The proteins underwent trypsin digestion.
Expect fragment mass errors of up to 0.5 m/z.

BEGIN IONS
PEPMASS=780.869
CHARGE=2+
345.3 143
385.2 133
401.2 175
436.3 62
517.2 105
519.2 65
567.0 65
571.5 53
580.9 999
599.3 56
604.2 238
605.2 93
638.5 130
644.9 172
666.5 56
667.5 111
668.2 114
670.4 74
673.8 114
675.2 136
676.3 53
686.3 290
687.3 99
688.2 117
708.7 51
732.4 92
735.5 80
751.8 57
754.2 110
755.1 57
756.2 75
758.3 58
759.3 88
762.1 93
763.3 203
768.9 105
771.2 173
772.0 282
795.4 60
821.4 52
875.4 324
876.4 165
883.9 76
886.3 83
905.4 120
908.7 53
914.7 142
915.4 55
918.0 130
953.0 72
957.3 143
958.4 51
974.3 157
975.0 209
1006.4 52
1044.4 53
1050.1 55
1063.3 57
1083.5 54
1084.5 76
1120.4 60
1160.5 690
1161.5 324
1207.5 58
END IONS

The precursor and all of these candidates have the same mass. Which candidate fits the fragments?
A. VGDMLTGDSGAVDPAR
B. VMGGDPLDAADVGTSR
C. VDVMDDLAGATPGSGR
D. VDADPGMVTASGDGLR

D
Count the b and y ions that match: 3 for A, 3 for B, 4 for C and 16 for D.

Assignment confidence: 99%
Peak annotations: 345.3 y3, 401.2 b4, 517.2 y5, 580.9 y12++, 604.2 y6, 605.2 y6 isotope, 638.5 y13++, 668.2 b7-H2O, 673.8 y14++, 675.2 y7, 676.3 y7 isotope, 686.3 b7, 687.3 b7 isotope, 758.3 y8-H2O, 759.3 y8-NH3, 772.0 prec-H2O++, 875.4 y9, 876.4 y9 isotope, 886.3 b9, 957.3 b10, 958.4 b10 isotope, 1006.4 y10, 1044.4 b11, 1063.3 y11, 1083.5 b12-H2O, 1084.5 b12-NH3, 1160.5 y12, 1161.5 y12 isotope